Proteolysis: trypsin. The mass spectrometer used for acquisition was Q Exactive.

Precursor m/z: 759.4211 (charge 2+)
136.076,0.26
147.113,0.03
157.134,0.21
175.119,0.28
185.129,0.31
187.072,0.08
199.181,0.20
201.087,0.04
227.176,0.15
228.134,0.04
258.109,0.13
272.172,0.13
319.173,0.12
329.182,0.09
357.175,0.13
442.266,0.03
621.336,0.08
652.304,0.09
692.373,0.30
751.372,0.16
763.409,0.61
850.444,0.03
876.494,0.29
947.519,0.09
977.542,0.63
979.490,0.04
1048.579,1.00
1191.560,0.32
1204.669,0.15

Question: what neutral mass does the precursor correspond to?
1516.828 Da, where the mass equals 2 times (m/z − 1.00728).

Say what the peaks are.
175.119 y1 +R; 272.172 y2 +P; 621.336 y5 +SVY; 692.373 y6 +A; 763.409 y7 +A; 876.494 y8 +L; 977.542 y9 +T; 1048.579 y10 +A; 1204.669 y12 +GV; 185.129 b2 +IA; 157.134 a2; 187.072 int. EG; 201.087 int. AE; 228.134 int. GVA; 258.109 int. AEG; 329.182 int. GVAT; 357.175 int. AEGV; 136.076 imm. Y

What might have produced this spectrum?
1) IAEGVATLAASVYPR	99%

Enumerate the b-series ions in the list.
b2.

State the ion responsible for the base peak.
Ion: y10. m/z: 1048.579. Corresponds to the last 10 residues (ATLAASVYPR), charge 1+.